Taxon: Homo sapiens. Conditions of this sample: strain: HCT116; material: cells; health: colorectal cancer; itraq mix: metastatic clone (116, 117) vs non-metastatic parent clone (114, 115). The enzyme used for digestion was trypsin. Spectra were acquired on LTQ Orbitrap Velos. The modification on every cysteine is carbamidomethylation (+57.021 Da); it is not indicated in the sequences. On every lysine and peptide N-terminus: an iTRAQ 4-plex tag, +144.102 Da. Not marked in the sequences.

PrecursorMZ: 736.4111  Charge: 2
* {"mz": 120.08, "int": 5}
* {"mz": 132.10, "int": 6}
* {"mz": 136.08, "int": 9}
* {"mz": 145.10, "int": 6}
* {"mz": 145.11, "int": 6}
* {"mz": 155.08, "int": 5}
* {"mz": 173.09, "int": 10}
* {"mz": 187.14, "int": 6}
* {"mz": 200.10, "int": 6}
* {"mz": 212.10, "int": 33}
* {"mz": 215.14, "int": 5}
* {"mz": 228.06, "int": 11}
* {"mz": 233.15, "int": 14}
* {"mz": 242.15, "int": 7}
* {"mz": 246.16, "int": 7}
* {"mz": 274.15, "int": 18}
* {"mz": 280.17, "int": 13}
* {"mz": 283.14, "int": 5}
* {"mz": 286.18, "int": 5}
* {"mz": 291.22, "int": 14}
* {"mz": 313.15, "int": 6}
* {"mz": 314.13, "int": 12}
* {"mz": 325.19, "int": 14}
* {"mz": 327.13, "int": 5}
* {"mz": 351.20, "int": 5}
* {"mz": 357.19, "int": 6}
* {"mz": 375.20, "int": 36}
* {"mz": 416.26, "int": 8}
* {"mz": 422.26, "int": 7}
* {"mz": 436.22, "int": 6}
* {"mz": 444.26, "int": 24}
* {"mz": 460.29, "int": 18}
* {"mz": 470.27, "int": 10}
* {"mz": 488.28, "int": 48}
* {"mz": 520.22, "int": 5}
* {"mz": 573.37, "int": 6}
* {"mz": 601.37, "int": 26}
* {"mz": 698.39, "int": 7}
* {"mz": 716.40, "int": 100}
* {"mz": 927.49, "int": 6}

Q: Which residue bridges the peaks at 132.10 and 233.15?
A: Peak-to-peak difference 101.05; matches threonine (T), residue mass 101.05.

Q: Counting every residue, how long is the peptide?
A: 12 residues in total.

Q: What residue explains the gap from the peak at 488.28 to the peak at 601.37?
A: For a gap of 113.09, the match is leucine or isoleucine (L/I), with residue mass 113.08.

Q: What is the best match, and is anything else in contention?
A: ETILDPNLQATL
Posterior probability: 99%

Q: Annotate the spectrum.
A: y1 = 132.10; y2 = 233.15; b1 = 274.15; b2 = 375.20; b3 = 488.28; b4 = 601.37; b5 = 716.40; b7 = 927.49; y2-H2O = 215.14; y3-H2O = 286.18; b2-H2O = 357.19; b3-H2O = 470.27; b5-H2O = 698.39; a1 = 246.16; a3 = 460.29; a4 = 573.37; internal-AT-CO = 145.10; internal-AT-H2O = 155.08; internal-AT = 173.09; internal-QA = 200.10; internal-PN = 212.10; internal-LQ = 242.15; internal-PNL = 325.19; internal-DPN = 327.13

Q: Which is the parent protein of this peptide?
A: Neuron navigator 1 (NAV1, Q8NEY1), residues 1866 to 1877.

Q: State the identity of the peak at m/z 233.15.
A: The ion y2 gives the peak at m/z 233.15; it corresponds to the last 2 residues (TL), charge 1+.

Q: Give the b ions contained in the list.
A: b1, b2, b3, b4, b5 and b7.